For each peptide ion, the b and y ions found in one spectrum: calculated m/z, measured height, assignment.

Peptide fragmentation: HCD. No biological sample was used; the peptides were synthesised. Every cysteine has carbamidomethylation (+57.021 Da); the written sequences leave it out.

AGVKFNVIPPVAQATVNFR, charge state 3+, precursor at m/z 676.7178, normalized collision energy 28
175.119=0.01 y1 | 309.174=0.01 b6^2 | 322.187=0.01 y2 | 356.229=0.01 b4 | 358.708=0.01 b7^2 | 415.250=0.02 b8^2 |
418.225=0.01 y7^2 | 436.230=0.02 y3 | 453.743=0.01 y8^2 | 463.777=0.02 b9^2 | 503.298=0.01 b5 | 512.303=0.01 b10^2 |
535.299=0.02 y4 | 551.804=0.05 y10^2 | 561.837=0.01 b11^2 | 600.330=1.00 y11^2 | 617.341=0.04 b6 | 636.346=0.09 y5 |
696.904=0.01 b14^2 | 707.383=0.09 y6 | 716.409=0.23 b7 | 829.493=0.36 b8 | 835.442=0.07 y7 | 906.479=0.08 y8 |
926.546=0.01 b9 | 1005.548=0.02 y9 | 1102.600=0.09 y10 | 1122.667=0.01 b11 | 1193.704=0.01 b12 | 1199.653=0.14 y11

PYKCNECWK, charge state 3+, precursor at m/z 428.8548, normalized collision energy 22
147.113=0.08 y1 | 247.115=0.01 y3^2 | 261.123=0.04 b2 | 275.128=0.02 b4^2 | 332.150=0.02 b5^2 | 333.192=0.05 y2 |
389.218=0.01 b3 | 396.671=0.05 b6^2 | 448.673=0.03 y6^2 | 476.686=0.04 b7^2 | 493.223=0.17 y3 | 512.721=0.28 y7^2 |
549.249=0.03 b4 | 569.726=0.05 b8^2 | 594.252=1.00 y8^2 | 622.265=0.07 y4 | 663.292=0.01 b5 | 736.308=0.03 y5 |
792.334=0.01 b6 | 896.339=0.09 y6 | 952.365=0.02 b7 | 1024.434=0.01 y7

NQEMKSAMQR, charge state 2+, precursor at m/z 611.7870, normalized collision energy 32
175.119=0.24 y1 | 243.109=0.66 b2 | 303.178=0.08 y2 | 360.695=0.04 y6^2 | 372.151=0.54 b3 | 426.215=0.05 y7^2 |
434.218=0.12 y3 | 490.736=0.13 y8^2 | 503.192=0.06 b4 | 505.255=0.23 y4 | 554.766=0.18 y9^2 | 592.287=1.00 y5 |
631.287=0.01 b5 | 718.319=0.03 b6 | 720.382=0.59 y6 | 789.356=0.02 b7 | 851.423=0.65 y7 | 980.465=0.74 y8

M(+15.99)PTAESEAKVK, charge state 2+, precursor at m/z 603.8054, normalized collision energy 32
147.113=0.47 y1 | 245.095=1.00 b2 | 246.181=0.41 y2 | 530.288=0.61 y10^2 | 574.356=0.19 y5 | 661.388=0.48 y6 |
790.430=0.70 y7 | 833.335=0.25 b8 | 861.468=0.67 y8 | 962.515=0.57 y9 | 1059.568=0.31 y10

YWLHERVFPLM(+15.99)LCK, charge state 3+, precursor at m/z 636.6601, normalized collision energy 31
147.113=0.19 y1 | 307.143=0.29 y2 | 350.150=0.59 b2 | 389.204=0.09 y6^2 | 420.228=0.12 y3 | 443.222=0.15 b6^2 |
462.738=0.02 y7^2 | 463.234=0.06 b3 | 492.756=0.14 b7^2 | 566.290=0.21 b8^2 | 590.323=0.02 y9^2 | 600.293=0.03 b4 |
614.817=0.07 b9^2 | 654.844=0.16 y10^2 | 671.359=0.10 b10^2 | 680.347=0.05 y5 | 723.373=0.56 y11^2 | 744.876=0.13 b11^2 |
777.400=0.31 y6 | 779.915=1.00 y12^2 | 801.419=0.05 b12^2 | 872.955=0.20 y13^2 | 924.468=0.05 y7 | 984.505=0.04 b7 |
1131.573=0.09 b8

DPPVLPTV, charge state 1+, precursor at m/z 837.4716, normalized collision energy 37
118.086=0.01 y1 | 213.087=0.40 b2 | 219.134=0.13 y2 | 310.140=1.00 b3 | 316.187=0.29 y3 | 409.208=0.52 b4 |
429.271=0.06 y4 | 522.292=0.25 b5 | 619.345=0.01 b6 | 625.392=0.01 y6 | 722.445=0.01 y7

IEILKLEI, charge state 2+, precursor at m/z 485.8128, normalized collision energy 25
132.102=0.11 y1 | 243.134=1.00 b2 | 356.218=0.08 b3 | 364.749=0.04 y6^2 | 374.229=0.03 y3 | 420.265=0.02 b7^2 |
429.271=0.03 y7^2 | 469.302=0.02 b4 | 502.324=0.19 y4 | 597.397=0.20 b5 | 615.408=0.34 y5 | 710.481=0.07 b6 |
728.492=0.97 y6 | 839.524=0.20 b7 | 857.534=0.41 y7

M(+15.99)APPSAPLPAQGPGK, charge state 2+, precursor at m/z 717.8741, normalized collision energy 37
147.113=0.05 y1 | 204.134=0.05 y2 | 219.080=0.13 b2 | 301.187=0.24 y3 | 316.133=0.11 b3 | 327.682=0.03 y7^2 |
358.208=0.31 y4 | 432.751=0.07 y9^2 | 468.269=0.09 y10^2 | 486.267=0.08 y5 | 557.304=0.04 y6 | 560.311=0.20 y12^2 |
571.254=0.04 b6 | 608.838=0.94 y13^2 | 654.357=1.00 y7 | 767.441=0.08 y8 | 864.494=0.75 y9 | 935.531=0.16 y10 |
1022.563=0.22 y11 | 1119.616=0.30 y12 | 1216.668=0.16 y13